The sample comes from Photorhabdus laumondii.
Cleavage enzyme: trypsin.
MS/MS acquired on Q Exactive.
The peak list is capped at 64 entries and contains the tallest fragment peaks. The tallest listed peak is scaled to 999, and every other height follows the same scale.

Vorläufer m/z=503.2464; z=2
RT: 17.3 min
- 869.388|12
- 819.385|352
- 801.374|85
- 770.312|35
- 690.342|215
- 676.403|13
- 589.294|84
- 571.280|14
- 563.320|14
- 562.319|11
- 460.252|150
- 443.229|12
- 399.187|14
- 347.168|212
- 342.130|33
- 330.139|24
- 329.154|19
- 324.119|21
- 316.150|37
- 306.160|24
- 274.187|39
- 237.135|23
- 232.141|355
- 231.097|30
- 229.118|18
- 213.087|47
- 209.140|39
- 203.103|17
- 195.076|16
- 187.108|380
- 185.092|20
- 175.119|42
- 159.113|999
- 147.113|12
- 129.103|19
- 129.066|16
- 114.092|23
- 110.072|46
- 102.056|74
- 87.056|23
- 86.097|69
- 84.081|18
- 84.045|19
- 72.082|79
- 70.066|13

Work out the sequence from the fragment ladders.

Neutral mass 1004.478 Da (precursor m/z 503.2464, 2+).

In the y series, reading runs from the C-terminus and begins at water plus a proton (19.018):
y1 175.119: +156.101 = R
y2 232.141: +57.022 = G
y3 347.168: +115.027 = tentatively D
y4 460.252: +113.084 = L/I
y5 589.294: +129.042 = E
y6 690.342: +101.048 = T
y7 819.385: +129.043 = E
The gap from the last y ion to the whole peptide (MH+) is 186.10, which corresponds to maybe S + V; order not shown

Reading the b ions from the N-terminus, with a proton (1.007) as the start:
b2 187.108: +186.101 = maybe S + V; order not shown
b3 316.150: +129.042 = E

Partial sequence: <186.101>ETEL<115.027>GR. I and L are not distinguished.

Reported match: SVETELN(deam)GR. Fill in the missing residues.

Gap 186.101 -> SV (186.100)
Gap 115.027 -> N(deam) (115.027)
Total: 1004.477 Da calculated, 1004.478 Da from the precursor.

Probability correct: 0.99
Fragment matches:
| m/z | ion |
|---|---|
| 72.082 | immonium V |
| 84.045 | immonium E-H2O |
| 86.097 | immonium L/I |
| 102.056 | immonium E |
| 159.113 | a2 |
| 175.119 | y1 |
| 187.108 | b2 |
| 203.103 | ET-CO internal |
| 213.087 | ET-H2O internal |
| 229.118 | VE internal |
| 231.097 | ET internal |
| 232.141 | y2 |
| 316.150 | b3 |
| 329.154 | y3-H2O |
| 330.139 | y3-NH3 |
| 347.168 | y3 |
| 399.187 | b4-H2O |
| 443.229 | y4-NH3 |
| 460.252 | y4 |
| 571.280 | y5-H2O |
| 589.294 | y5 |
| 690.342 | y6 |
| 801.374 | y7-H2O |
| 819.385 | y7 |